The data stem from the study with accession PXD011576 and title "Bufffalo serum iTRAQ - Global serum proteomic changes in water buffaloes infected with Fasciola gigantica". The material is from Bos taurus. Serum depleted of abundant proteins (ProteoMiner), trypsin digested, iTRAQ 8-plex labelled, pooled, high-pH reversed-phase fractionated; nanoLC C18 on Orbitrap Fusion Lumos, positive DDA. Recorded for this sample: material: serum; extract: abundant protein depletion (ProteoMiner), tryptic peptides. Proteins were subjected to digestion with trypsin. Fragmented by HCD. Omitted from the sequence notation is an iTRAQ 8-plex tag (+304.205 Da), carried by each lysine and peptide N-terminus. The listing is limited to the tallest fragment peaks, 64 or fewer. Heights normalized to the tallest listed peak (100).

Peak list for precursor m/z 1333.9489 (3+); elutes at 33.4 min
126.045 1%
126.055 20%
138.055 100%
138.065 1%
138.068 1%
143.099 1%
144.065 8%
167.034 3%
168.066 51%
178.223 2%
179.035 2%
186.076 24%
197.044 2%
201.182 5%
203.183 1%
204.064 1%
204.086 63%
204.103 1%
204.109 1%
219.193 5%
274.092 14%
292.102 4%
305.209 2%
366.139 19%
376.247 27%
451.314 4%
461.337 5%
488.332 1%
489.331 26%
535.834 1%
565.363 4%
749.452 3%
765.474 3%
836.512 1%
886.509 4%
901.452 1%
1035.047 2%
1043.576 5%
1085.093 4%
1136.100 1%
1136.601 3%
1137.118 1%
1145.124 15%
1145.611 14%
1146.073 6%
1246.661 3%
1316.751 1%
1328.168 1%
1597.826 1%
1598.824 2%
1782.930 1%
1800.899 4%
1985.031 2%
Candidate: AIPYHSYN[Glycan:HexNAc4Hex5NeuAc1]ASINK
Estimated confidence: probable
Molecular formula: C154[13C]14H267N29[15N]2O79
Monoisotopic mass: 3998.8239 Da
Precursor mass error: +0.2 ppm
Explained intensity: 81%
Bond coverage: 9 of 12
Protein: Coagulation factor IX (F9, P00741)
Position in protein: 300-312
Protein's organism: Bos taurus
Neutral mass: 3998.825 Da
Residues whose order the peaks leave open: P3-Y4, S6-Y7, S10-I11
Fragment matches:
138.055 → HexNAc fragment
144.065 → HexNAc fragment
168.066 → HexNAc-2H2O
186.076 → HexNAc-H2O
204.086 → HexNAc
274.092 → NeuAc-H2O
292.102 → NeuAc
366.139 → HexHexNAc
376.247 → b1
451.314 → y1
461.337 → a2
489.331 → b2
565.363 → y2
749.452 → b4
765.474 → y4
836.512 → y5
886.509 → b5
1043.576 → Y0^2
1136.601 → b7
1145.124 → Y1^2
1246.661 → Y2^2
1597.826 → y11
1598.824 → y11 iso1